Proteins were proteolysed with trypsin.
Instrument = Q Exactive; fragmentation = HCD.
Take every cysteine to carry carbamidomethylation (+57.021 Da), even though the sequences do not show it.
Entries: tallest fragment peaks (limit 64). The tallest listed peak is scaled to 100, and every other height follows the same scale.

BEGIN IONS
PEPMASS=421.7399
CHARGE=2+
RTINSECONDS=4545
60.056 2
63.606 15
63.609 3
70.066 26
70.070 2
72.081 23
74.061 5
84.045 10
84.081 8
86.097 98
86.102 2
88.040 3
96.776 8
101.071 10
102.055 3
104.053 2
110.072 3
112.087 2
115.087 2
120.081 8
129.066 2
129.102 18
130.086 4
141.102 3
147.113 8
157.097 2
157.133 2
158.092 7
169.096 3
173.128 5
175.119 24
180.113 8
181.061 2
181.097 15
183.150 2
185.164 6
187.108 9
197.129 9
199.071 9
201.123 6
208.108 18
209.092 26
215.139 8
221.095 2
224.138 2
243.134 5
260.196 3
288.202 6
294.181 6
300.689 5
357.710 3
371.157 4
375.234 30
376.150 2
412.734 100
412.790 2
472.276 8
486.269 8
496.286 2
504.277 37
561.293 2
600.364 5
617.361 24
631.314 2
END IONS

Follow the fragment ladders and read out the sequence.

For the precursor at m/z 421.7399 in charge state 2+, the neutral mass is 841.465 Da.

Reading from the C-terminal end, the y series starts at water plus a proton (19.018):
y1 175.119: +156.101 = R
y2 288.202: +113.083 = L/I
y3 375.234: +87.032 = S
y4 504.277: +129.043 = E
y5 617.361: +113.084 = L/I
Whole peptide (MH+) minus the last y ion: 225.11 = a gap, perhaps P + Q

Reading, N- to C-terminus: {225.11}LESLR (unresolved stretches are given as masses). Each L may be isoleucine.

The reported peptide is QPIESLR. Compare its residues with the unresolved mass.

225.11 Da is QP, whose residues add up to 225.111.
The peptide's calculated mass is 841.466 Da.

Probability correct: 95%
Ions assigned: 70.066 (immonium P) | 84.045 (immonium E-H2O) | 86.097 (immonium L/I) | 101.071 (a1) | 102.055 (immonium E) | 112.087 (immonium R-NH3) | 158.092 (y1-NH3) | 173.128 (int. SL-CO) | 175.119 (y1) | 201.123 (int. SL) | 208.108 (b2-H2O) | 209.092 (b2-NH3) | 215.139 (int. IE-CO) | 243.134 (int. IE) | 288.202 (y2) | 357.710 (y6²⁺) | 375.234 (y3) | 412.734 (parent-H2O²⁺) | 486.269 (y4-H2O) | 504.277 (y4) | 617.361 (y5)